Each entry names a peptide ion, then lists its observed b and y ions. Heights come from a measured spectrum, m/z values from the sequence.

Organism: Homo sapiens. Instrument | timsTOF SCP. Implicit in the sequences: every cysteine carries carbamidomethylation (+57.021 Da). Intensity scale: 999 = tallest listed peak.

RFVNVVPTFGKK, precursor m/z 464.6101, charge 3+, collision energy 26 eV
• 275.2078 — 246 (y2)
• 332.2292 — 412 (y3)
• 339.2027 — 445 (y6++)
• 479.2976 — 999 (y4)
• 517.2881 — 724 (b4)
• 580.3453 — 393 (y5)
• 616.3566 — 909 (b5)
• 618.3610 — 208 (y11++)
• 677.3981 — 829 (y6)
• 715.4250 — 440 (b6)

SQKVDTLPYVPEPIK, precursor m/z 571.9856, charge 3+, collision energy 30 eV
• 357.2496 — 487 (y3)
• 443.2613 — 824 (b4)
• 471.7684 — 918 (y8++)
• 558.2882 — 500 (b5)
• 583.3450 — 400 (y5)
• 659.3359 — 269 (b6)
• 682.4134 — 868 (y6)
• 772.4199 — 606 (b7)
• 845.4767 — 999 (y7)
• 942.5295 — 612 (y8)

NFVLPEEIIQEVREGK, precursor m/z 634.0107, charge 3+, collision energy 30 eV
• 361.1870 — 565 (b3)
• 474.2711 — 999 (b4)
• 489.2780 — 712 (y4)
• 588.3464 — 410 (y5)
• 665.3541 — 982 (y11++)
• 713.8804 — 802 (y12++)
• 717.3890 — 720 (y6)
• 770.4225 — 688 (y13++)
• 819.9567 — 598 (y14++)
• 893.4909 — 540 (y15++)

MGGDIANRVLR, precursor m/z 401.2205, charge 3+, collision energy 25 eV
• 361.1176 — 180 (b4)
• 364.7299 — 488 (y6++)
• 387.2714 — 297 (y3)
• 421.2720 — 421 (y7++)
• 457.7293 — 471 (b9++)
• 478.7854 — 454 (y8++)
• 507.2962 — 424 (y9++)
• 535.8069 — 999 (y10++)
• 543.3726 — 515 (y4)

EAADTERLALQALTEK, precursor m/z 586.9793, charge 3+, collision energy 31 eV
• 276.1554 — 365 (y2)
• 377.2031 — 365 (y3)
• 490.2871 — 999 (y4)
• 535.7775 — 664 (b10++)
• 561.3243 — 898 (y5)
• 636.3695 — 724 (y11++)
• 686.8934 — 598 (y12++)
• 689.3828 — 329 (y6)
• 744.4069 — 299 (y13++)
• 773.3424 — 329 (b7)
• 779.9254 — 891 (y14++)
• 802.4669 — 592 (y7)
• 815.4440 — 539 (y15++)
• 873.5040 — 455 (y8)
• 1070.5476 — 479 (b10)